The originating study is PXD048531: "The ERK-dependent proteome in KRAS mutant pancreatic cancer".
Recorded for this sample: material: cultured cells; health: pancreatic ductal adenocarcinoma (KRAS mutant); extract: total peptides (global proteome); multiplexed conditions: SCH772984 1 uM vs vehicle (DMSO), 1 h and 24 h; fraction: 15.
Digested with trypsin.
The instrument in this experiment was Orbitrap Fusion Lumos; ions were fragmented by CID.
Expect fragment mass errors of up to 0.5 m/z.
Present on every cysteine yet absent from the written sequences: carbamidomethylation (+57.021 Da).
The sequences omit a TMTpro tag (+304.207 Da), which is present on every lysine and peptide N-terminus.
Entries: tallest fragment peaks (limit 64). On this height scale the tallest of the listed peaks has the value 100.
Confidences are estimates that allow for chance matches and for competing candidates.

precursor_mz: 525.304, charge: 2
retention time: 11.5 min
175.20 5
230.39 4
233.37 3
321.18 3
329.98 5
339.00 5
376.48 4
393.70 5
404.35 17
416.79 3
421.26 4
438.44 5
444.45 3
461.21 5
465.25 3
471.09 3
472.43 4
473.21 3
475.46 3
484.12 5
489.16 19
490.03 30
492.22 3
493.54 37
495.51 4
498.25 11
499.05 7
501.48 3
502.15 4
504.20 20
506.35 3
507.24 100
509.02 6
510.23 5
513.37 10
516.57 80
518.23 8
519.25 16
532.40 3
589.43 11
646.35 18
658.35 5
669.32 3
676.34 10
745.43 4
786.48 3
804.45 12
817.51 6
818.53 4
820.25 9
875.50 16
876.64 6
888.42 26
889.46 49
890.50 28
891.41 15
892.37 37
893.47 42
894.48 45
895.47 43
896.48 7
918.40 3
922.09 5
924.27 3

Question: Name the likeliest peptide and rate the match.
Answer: VNASQAR
Confidence: 0.99

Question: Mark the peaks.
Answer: precursor-H2O 2+ = 516.57, y6 = 646.35, b1 = 404.35, b6 = 875.50, b5 = 804.45, b3 = 589.43, b4 = 676.34, b2 = 518.23, b6 M+1 = 876.64, y4 = 461.21, y1 = 175.20, b4-H2O = 658.35, b5-H2O = 786.48, y5 = 532.40

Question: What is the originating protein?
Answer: F-box/LRR-repeat protein 4 (FBXL4, Q9UKA2), residues 183 to 189.